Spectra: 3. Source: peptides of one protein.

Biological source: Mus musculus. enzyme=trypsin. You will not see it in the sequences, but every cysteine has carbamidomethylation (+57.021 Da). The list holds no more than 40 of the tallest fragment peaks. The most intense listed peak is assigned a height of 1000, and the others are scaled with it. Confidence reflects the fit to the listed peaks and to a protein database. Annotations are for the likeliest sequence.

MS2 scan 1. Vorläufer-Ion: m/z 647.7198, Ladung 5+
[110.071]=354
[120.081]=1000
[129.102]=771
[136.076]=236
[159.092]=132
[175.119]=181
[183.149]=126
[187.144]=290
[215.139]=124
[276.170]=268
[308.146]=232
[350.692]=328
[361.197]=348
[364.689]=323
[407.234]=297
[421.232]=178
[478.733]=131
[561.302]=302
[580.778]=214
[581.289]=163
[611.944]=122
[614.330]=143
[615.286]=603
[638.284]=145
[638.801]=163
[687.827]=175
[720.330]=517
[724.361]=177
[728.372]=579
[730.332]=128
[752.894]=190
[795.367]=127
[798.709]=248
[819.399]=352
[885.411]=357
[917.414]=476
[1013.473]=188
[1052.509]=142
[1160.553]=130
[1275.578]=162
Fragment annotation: immonium H 110.071, immonium F 120.081, immonium W 159.092, y_1 175.119, internal-FK 276.170, b_5++ 308.146, y_2 361.197, b_6++ 364.689, b_7++ 421.232, y_7++ 478.733, y_9++ 580.778, y_15+++ 611.944, b_5 615.286, y_10++ 638.284, y_11++ 687.827, y_5 720.330, b_6 728.372, y_13++ 795.367, y_20+++ 798.709, y_6 819.399, y_15-CH4SO++ 885.411, y_15++ 917.414, y_8 1013.473, y_9 1160.553, y_10 1275.578
Top hit: FSKHDIIGEFKVPM(+15.99)NTVDFGHVTEEWR
Posterior probability: 99%

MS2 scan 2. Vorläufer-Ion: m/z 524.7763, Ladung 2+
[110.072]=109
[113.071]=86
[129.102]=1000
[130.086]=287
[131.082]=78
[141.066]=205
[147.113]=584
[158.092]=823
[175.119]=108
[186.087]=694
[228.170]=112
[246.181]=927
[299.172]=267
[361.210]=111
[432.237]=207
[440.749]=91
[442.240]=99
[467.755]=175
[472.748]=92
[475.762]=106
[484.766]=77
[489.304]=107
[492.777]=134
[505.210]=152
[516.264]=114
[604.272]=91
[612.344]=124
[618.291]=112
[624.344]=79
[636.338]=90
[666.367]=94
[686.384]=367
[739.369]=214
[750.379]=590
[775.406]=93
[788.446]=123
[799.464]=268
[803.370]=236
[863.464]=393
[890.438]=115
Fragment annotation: y_1-H2O 129.102, y_1-NH3 130.086, y_1 147.113, a_2 158.092, b_2 186.087, y_2-H2O 228.170, y_2 246.181, b_3 299.172, y_3 361.210, y_7++ 432.237, y_8++ 467.755, y_4 489.304, prec-CH4SO++ 492.777, internal-NM(+15.99)KD 505.210, prec-NH3++ 516.264, b_6-CH4SO 624.344, y_5 636.338, y_6-CH4SO 686.384, b_7-CH4SO 739.369, y_6 750.379, y_7-CH4SO 799.464, b_7 803.370, y_7 863.464
Top hit: NAINM(+15.99)KDVK
Posterior probability: 99%

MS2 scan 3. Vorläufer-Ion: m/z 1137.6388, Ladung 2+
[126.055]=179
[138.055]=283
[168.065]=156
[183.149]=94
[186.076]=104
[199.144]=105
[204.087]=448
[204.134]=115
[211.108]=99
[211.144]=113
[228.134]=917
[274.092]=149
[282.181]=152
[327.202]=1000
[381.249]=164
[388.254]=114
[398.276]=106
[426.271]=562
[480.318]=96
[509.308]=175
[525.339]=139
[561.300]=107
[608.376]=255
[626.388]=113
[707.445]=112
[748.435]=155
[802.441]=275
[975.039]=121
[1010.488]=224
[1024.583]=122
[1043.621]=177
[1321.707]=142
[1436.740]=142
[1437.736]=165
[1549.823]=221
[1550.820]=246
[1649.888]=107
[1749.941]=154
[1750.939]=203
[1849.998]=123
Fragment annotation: internal-VV 199.144, y_2 204.134, b_2-NH3 211.108, b_2 228.134, b_3 327.202, y_4 388.254, a_4 398.276, b_4 426.271, b_5 525.339, b_6-H2O 608.376, b_6 626.388, b_7-H2O 707.445, y_8 802.441, y_10 1043.621, y_12 1321.707, y_13 1436.740, y_13 iso1 1437.736, y_14 1549.823, y_14 iso1 1550.820, y_16 1749.941, y_16 iso1 1750.939
Top hit: VQVVVTVLDYDKIGKNDAIGK
Posterior probability: 99%

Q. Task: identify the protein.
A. Synaptotagmin-1 (Syt1, P46096).

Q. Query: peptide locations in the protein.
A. NAINMKDVK (99-107), FSKHDIIGEFKVPMNTVDFGHVTEEWR (234-260), VQVVVTVLDYDKIGKNDAIGK (355-375).

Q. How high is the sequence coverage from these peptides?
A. A total of 57 of 421 residues (14%).